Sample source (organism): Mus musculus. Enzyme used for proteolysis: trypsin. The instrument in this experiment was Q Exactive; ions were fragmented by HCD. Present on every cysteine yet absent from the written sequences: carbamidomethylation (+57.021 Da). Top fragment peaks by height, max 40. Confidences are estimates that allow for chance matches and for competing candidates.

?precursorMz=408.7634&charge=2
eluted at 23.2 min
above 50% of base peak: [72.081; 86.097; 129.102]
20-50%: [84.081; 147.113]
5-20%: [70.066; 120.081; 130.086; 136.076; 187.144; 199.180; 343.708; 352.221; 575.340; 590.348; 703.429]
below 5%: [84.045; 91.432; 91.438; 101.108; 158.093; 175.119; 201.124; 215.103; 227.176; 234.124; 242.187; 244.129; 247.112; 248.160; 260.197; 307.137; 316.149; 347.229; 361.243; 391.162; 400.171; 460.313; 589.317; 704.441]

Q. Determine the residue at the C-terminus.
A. The residue is lysine (K).

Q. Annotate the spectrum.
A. 72.081 (imm. V), 84.081 (imm. K-17), 86.097 (imm. L/I), 101.108 (imm. K), 129.102 (y1-18), 130.086 (y1-17), 147.113 (y1), 201.124 (VT internal), 215.103 (DV internal), 242.187 (b2), 244.129 (KD internal), 260.197 (y2), 316.149 (DVT internal), 343.708 (y6-17(2+)), 352.221 (y6(2+)), 361.243 (y3), 460.313 (y4), 575.340 (y5), 703.429 (y6)

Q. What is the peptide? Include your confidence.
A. LKDVTLK (prob. 99%)

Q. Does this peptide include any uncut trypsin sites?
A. Total missed: 1 (after K2).

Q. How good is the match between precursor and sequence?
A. The error is +0.7 ppm relative to the theoretical m/z of 408.7631.